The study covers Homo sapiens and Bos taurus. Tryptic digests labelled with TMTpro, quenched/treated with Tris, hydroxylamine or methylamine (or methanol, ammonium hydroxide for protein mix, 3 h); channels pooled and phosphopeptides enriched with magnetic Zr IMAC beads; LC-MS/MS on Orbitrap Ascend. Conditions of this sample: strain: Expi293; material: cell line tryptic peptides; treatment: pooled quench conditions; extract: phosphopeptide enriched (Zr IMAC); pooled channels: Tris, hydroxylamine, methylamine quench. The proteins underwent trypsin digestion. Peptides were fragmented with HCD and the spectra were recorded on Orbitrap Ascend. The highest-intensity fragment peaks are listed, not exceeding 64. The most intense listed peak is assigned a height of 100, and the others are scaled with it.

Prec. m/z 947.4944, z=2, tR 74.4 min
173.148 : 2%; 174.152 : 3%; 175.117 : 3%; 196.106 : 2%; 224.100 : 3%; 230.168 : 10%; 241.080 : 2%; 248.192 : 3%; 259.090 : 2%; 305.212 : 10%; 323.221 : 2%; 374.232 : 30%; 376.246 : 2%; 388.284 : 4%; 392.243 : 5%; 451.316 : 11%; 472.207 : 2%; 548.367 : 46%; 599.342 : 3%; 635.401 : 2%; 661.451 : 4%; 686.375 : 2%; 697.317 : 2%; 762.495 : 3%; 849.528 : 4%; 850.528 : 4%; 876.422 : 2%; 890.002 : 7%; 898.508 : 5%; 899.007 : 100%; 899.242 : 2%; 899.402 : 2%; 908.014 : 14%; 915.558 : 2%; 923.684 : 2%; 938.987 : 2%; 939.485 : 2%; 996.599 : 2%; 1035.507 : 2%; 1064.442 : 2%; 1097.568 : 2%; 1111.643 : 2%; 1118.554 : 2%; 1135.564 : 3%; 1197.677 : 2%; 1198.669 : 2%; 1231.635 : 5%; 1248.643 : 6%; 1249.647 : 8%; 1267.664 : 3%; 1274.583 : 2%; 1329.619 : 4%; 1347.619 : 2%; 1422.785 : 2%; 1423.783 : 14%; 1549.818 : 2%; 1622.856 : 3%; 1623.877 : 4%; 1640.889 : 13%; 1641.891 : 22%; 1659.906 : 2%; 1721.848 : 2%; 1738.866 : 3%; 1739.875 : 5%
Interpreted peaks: y1 +K(tmtpro) 451.316, y2 +P 548.367, y3 +L 661.451, y4 +T 762.495, y5 +S 849.528, y6 +F 996.599, y8 +SN 1197.677, y8++ 599.342, y11 +PGA 1422.785, b1 +(tmtpro)-S(ph) 472.207, b4 +PGA 697.317, b5-H3PO4 686.375, b9-H3PO4 1135.564, b10-H3PO4 1248.643, prec-H3PO4++ 898.508, prec-NH3++ 938.987, tag ion 305.212, y5 isotope 850.528, prec-NH3++ isotope 939.485, b10-H3PO4 isotope 1249.647
Likeliest peptide: (tmtpro)-S(ph)PGASNFSTLPK(tmtpro) (confidence 0.99)
Modifications: a TMTpro tag on the N-terminus, phosphorylation on S1 and a TMTpro tag on K12
Formula: C69[13C]14H135N16[15N]4O27P
Bond coverage: 8 of 11
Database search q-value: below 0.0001
Neutral mass: 1892.974 Da